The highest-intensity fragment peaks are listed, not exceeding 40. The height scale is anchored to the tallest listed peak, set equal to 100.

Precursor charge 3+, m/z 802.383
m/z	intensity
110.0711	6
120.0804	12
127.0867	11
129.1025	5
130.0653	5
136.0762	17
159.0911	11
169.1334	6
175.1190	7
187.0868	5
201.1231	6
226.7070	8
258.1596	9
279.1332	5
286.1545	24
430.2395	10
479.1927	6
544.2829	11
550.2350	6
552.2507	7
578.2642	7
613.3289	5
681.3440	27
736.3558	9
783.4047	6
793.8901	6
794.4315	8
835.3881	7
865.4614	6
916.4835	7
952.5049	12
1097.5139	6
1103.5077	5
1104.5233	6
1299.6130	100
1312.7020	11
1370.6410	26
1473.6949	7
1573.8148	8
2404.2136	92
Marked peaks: 175.1190: y1, 430.2395: y4, 544.2829: y5, 681.3440: y6, 794.4315: y7, 865.4614: y8, 952.5049: y9, 1103.5077: y10, 552.2507: y10++, 1299.6130: y12, 1370.6410: y13, 736.3558: y14++, 286.1545: b2, 578.2642: b4, 835.3881: b6, 258.1596: a2, 201.1231: int VT, 479.1927: int WYE, 110.0711: imm(H), 136.0762: imm(Y), 159.0911: imm(W)
Assignment: VWYEWAVTAPVC[Trioxidation]SAIHNPTGR (confidence 0.90)
Elemental formula: C108H157N29O32S
Share of listed intensity explained: 59%
Protein: Protein arginine N-methyltransferase 5 (PRMT5, O14744)
Location: 611-631
Protein's organism: Homo sapiens
Neutral mass: 2404.127 Da

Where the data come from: Sample origin: Homo sapiens. Experimental condition: material: cell lysate immunoprecipitate; genotype: USP20-Flag overexpression; treatment: control IgG pull-down. Protein digestion was performed with trypsin. Measured on Orbitrap Exploris 480. The software merged each recognised isotope cluster into one peak at charge 1.